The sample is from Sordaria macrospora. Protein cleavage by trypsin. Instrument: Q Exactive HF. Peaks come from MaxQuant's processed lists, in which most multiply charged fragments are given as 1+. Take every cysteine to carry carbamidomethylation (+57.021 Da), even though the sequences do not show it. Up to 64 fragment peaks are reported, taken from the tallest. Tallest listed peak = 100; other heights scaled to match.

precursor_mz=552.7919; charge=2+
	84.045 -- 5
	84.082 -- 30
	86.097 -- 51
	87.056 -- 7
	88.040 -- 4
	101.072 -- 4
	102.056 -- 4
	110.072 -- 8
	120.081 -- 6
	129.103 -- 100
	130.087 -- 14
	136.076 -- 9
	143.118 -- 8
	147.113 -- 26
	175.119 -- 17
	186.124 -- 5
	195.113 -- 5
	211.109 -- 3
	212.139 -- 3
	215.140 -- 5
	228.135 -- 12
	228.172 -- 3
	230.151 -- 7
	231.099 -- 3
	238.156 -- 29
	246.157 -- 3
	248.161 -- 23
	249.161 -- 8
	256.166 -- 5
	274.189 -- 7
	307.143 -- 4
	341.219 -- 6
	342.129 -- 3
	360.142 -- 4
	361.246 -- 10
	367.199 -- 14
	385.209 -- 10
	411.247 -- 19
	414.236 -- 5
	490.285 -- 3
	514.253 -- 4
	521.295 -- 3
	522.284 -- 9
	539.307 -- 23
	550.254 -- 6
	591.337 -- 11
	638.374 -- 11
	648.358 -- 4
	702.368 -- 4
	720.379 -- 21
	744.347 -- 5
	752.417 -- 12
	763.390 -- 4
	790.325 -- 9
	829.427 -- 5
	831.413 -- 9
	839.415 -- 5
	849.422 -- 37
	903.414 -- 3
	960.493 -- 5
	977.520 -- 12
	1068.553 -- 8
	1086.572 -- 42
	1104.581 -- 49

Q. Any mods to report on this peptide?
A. Yes - formylation on the N-terminus.

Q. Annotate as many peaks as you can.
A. {"147.113": "y1", "248.161": "y2", "361.246": "y3", "490.285": "y4", "591.337": "y5", "720.379": "y6", "849.422": "y7", "977.520": "y8", "256.166": "b2", "385.209": "b3", "514.253": "b4", "744.347": "b6", "129.103": "y1-H2O", "130.087": "y1-NH3", "230.151": "y2-H2O", "702.368": "y6-H2O", "831.413": "y7-H2O", "960.493": "y8-NH3", "238.156": "b2-H2O", "367.199": "b3-H2O", "839.415": "b7-H2O", "228.172": "a2", "1104.581": "parent", "342.129": "int(EET-H2O)", "360.142": "int(EET)", "84.045": "imm(E-H2O)", "84.082": "imm(K-NH3)", "86.097": "imm(L/I)", "102.056": "imm(E)"}

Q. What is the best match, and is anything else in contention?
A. {"[+27.9949]-VKEETELTK": 0.85}

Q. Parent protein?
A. MPN domain-containing protein (SMACR_01502, A0A8S8ZL55), residues 260 to 268.

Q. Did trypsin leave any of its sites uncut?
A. 1 skipped, after K2.

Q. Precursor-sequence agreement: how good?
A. Calculation gives m/z 552.7928, hence an error of -1.6 ppm.

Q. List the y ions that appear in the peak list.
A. y1, y2, y3, y4, y5, y6, y7 and y8.